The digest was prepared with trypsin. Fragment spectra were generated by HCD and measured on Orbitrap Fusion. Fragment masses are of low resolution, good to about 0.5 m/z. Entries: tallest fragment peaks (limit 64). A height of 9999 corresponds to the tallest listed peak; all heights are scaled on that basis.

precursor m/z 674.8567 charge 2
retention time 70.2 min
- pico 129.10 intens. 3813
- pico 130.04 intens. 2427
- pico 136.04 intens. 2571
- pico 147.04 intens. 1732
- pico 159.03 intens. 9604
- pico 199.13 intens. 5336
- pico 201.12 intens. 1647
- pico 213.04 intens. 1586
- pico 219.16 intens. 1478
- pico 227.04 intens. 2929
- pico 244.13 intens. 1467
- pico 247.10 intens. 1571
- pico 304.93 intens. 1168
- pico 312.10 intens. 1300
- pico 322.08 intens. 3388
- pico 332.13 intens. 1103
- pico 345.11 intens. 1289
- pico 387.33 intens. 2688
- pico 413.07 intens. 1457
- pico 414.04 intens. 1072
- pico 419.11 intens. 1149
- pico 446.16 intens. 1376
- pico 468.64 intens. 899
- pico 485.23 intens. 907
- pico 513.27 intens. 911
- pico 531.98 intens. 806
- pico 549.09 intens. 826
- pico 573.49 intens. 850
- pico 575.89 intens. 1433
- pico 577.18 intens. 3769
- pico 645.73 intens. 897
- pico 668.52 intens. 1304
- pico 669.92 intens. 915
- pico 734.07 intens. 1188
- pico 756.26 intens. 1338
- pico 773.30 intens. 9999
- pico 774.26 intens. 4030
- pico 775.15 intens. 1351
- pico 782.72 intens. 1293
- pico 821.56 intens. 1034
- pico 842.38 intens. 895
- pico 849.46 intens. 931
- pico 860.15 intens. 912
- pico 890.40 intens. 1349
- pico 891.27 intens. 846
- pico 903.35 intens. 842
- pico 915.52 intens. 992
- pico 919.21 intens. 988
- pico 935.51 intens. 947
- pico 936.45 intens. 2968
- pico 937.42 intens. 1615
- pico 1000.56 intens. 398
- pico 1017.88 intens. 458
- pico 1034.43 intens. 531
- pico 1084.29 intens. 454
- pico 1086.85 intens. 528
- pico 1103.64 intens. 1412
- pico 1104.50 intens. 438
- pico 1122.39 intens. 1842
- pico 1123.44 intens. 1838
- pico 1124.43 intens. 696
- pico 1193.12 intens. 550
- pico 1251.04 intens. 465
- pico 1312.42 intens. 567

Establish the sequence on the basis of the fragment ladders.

Neutral mass 1347.699 Da (precursor m/z 674.8567, 2+).

The y series is read from the C-terminus and starts from water plus a proton (19.018):
y1 147.04: +128.02 = K/Q
y3 332.13: +185.09 = a gap consistent with A + N, or G + K/Q
y4 446.16: +114.03 = N
y5 577.18: +131.02 = M
y7 773.30: +196.12 = a gap consistent with P + V
y8 936.45: +163.15 = Y
y9 1122.39: +185.94 = W
Step from the final y ion to the whole peptide (MH+): 226.32 = a gap consistent with E + P, or L/I + L/I

b ions in order from the N-terminus, measured from a proton (1.007):
b2 227.04: +226.03 = a gap consistent with E + P, or L/I + L/I
b3 413.07: +186.03 = W
b? 903.35: +490.28 = a stretch of undetermined residues

That gives [226.03 Da]WY[196.12 Da]MN[185.09 Da](K/Q); these steps do not settle the rest.

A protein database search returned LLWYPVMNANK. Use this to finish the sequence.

226.03 = LL (calculated 226.168)
196.12 = PV (calculated 196.121)
185.09 = AN (calculated 185.080)
The whole peptide comes to 1347.701 Da, against 1347.699 measured.

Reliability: 0.99
Peak identities:
129.10 → y1-H2O
136.04 → Y immonium
147.04 → y1
159.03 → W immonium
199.13 → a2
227.04 → b2
244.13 → y2-NH3
332.13 → y3
387.33 → y7²⁺
413.07 → b3
446.16 → y4
468.64 → y8²⁺
577.18 → y5
756.26 → y7-NH3
773.30 → y7
774.26 → y7 M+1
903.35 → b7
936.45 → y8
937.42 → y8 M+1
1000.56 → b8-NH3
1122.39 → y9